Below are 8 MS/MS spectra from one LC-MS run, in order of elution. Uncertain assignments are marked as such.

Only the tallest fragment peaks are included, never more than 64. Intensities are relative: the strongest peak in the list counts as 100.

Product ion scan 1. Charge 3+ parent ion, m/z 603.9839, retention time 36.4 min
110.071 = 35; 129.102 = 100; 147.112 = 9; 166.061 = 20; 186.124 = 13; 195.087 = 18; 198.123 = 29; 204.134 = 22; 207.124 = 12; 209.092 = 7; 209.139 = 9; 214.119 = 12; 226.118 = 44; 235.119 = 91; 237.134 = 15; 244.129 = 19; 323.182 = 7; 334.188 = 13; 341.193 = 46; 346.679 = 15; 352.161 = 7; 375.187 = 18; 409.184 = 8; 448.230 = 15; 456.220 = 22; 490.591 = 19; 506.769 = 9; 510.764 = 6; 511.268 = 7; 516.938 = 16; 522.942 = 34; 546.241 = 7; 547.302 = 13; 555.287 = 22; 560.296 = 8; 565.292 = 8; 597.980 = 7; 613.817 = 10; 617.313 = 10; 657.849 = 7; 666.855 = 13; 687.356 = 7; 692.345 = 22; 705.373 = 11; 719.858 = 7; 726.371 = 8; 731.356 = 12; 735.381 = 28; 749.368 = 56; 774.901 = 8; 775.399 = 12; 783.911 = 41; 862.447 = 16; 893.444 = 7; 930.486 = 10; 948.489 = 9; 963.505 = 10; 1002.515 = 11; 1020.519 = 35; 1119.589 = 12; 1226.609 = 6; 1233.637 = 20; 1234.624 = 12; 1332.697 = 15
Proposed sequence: KPGQSPKPLMYSASYR 50%
Fragment ions: parent-H2O 3+ (597.980), b12 2+ (657.849)

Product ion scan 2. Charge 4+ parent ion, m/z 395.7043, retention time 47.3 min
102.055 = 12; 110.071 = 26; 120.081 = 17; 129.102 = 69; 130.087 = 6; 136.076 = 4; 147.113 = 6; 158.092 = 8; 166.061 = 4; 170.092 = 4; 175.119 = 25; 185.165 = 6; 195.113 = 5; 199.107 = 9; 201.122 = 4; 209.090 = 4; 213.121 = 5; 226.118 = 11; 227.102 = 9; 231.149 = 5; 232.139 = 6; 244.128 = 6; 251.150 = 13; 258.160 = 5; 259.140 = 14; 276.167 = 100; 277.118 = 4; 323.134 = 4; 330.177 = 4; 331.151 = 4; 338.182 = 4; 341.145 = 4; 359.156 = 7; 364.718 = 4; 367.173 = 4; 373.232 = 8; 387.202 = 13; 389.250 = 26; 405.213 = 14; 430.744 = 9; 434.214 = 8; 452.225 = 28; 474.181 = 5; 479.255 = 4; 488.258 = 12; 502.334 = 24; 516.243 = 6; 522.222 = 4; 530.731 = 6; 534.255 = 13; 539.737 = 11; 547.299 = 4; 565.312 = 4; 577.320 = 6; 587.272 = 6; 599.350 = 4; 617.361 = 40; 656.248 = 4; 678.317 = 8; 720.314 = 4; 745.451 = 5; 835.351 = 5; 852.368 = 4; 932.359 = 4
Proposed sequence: unidentified

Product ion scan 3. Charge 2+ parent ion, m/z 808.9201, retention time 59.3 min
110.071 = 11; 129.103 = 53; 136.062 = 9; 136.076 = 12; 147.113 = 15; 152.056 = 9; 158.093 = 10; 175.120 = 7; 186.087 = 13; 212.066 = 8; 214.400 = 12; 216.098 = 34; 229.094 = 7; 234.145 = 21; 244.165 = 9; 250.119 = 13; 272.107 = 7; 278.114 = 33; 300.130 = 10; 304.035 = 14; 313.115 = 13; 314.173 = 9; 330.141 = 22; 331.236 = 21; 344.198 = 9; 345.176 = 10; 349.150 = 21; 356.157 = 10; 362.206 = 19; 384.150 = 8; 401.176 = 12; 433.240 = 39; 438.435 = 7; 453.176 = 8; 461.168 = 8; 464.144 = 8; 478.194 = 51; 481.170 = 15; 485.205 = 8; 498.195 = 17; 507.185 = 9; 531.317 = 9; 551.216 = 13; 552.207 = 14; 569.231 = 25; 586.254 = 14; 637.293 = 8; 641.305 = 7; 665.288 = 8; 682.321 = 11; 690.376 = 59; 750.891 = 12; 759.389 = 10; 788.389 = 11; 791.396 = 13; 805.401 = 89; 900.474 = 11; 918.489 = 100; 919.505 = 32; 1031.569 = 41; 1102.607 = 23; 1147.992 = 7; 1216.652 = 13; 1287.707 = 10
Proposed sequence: TNNANAIINGSIAQSK with an M+1 precursor 90%
Theoretical neutral mass: 1614.8325 Da
Fragment ions: y1-H2O (129.103), y1 (147.113), b2 (216.098), y2 (234.145), int(NNA) (300.130), b3-NH3 (313.115), b3 (330.141), y3-NH3 (345.176), y3 (362.206), b4-NH3 (384.150), b4 (401.176), y4 (433.240), b5-NH3 (498.195), b6-NH3 (569.231), b6 (586.254), b7-NH3 (682.321), y7 (690.376), y9-NH3 (900.474)

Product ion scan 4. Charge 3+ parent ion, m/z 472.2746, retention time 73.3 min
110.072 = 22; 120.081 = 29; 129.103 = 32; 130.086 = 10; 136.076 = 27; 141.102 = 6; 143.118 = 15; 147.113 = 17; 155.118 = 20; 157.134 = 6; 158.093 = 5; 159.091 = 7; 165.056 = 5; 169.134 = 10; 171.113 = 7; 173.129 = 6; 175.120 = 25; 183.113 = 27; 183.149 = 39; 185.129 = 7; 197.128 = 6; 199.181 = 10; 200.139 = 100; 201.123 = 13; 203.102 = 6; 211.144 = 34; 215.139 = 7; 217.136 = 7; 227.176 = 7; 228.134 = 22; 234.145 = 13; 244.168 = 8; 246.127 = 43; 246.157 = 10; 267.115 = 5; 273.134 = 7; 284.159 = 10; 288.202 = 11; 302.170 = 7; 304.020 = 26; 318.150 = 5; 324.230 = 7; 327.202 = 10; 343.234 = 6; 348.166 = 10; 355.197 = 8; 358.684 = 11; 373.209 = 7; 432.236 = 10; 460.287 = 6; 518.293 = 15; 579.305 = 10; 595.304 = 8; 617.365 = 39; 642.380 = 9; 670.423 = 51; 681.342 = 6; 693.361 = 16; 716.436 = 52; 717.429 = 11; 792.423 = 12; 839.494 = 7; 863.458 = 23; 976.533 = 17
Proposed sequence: no confident match

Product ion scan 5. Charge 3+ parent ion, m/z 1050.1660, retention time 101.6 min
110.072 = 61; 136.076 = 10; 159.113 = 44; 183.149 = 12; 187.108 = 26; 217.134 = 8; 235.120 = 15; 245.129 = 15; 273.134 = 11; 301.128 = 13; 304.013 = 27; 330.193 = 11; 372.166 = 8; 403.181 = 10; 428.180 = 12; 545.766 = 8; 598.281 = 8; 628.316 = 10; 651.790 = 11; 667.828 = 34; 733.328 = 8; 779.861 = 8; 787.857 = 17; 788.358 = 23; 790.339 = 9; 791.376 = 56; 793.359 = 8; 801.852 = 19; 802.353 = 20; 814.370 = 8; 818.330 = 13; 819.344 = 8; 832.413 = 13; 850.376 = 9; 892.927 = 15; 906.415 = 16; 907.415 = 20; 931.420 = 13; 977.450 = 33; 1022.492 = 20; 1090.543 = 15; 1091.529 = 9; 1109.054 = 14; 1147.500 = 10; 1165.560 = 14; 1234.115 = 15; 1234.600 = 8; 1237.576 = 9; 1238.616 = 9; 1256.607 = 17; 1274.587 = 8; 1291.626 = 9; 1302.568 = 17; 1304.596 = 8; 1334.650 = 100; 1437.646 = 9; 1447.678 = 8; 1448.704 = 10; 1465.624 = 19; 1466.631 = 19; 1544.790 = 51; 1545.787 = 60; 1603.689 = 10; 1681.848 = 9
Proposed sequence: unassigned

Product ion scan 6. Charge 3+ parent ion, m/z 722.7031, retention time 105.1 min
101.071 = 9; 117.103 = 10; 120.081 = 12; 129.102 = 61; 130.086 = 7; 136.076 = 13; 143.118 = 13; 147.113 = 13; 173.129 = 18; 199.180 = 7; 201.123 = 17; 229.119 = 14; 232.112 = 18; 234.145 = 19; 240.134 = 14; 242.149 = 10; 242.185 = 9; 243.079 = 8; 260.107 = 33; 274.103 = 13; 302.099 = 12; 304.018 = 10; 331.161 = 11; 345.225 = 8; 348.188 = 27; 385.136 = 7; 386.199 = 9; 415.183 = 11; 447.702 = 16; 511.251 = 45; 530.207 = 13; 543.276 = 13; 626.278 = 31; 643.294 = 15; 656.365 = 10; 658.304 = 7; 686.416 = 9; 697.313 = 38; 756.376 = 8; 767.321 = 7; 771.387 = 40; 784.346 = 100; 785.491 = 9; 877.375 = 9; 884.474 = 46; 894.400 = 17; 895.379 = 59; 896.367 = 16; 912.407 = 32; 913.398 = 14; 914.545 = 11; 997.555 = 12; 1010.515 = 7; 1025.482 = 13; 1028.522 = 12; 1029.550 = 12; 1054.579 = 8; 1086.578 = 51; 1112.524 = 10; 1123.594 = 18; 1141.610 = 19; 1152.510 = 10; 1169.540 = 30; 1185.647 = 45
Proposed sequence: no reliable match

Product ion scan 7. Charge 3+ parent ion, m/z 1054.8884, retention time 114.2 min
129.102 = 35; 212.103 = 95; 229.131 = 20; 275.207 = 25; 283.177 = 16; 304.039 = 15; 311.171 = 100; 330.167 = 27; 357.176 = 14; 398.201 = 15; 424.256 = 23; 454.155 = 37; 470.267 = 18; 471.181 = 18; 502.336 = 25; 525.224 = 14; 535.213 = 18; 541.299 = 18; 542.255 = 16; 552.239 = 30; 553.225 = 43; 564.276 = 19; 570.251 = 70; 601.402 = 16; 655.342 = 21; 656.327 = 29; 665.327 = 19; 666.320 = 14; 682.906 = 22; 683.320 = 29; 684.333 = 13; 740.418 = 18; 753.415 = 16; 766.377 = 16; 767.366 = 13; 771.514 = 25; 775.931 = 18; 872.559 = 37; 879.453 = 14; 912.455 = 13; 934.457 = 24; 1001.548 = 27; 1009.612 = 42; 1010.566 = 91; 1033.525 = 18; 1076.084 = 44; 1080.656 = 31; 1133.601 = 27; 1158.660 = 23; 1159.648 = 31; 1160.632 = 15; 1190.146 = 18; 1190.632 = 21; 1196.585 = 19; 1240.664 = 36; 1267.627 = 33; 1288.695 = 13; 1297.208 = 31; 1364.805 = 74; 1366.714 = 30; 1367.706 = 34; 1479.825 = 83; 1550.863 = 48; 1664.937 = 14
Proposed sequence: none found

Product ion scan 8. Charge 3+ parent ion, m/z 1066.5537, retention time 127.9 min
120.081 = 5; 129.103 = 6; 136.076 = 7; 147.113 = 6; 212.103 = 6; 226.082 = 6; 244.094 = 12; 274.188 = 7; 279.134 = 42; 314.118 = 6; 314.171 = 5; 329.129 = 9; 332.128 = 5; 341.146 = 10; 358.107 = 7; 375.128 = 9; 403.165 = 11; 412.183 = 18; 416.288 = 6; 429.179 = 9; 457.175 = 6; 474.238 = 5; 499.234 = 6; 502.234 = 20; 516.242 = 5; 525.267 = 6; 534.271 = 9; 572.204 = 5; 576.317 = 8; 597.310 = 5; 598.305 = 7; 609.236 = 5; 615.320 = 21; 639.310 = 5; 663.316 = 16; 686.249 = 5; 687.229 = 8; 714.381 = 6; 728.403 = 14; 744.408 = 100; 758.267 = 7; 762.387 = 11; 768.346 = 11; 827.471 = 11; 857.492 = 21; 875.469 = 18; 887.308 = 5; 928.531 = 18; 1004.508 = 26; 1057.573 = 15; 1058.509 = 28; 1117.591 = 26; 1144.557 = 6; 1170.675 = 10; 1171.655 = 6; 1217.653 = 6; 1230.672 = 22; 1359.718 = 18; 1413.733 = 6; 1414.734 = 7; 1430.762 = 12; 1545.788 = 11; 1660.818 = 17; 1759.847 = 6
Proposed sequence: not identified
Several fragments fit a peptide of similar m/z: QDMVDDAELLELVEMEVR [z=2] - b2 (244.094), y2 (274.188), y4 (534.271), y5 (663.316), y6 (762.387), y7 (875.469), y8 (1004.508), y9 (1117.591), y10 (1230.672), y11 (1359.718), y12 (1430.762), y13 (1545.788), y14 (1660.818)

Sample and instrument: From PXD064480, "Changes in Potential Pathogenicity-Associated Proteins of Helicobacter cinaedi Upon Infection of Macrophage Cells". The origin of the sample is Helicobacter cinaedi CCUG 18818 = ATCC BAA-847. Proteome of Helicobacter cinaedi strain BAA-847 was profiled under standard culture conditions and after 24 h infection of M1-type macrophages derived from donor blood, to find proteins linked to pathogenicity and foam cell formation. Experimental condition: strain: ATCC BAA-847. enzyme=trypsin. The peptides were measured on Q Exactive HF.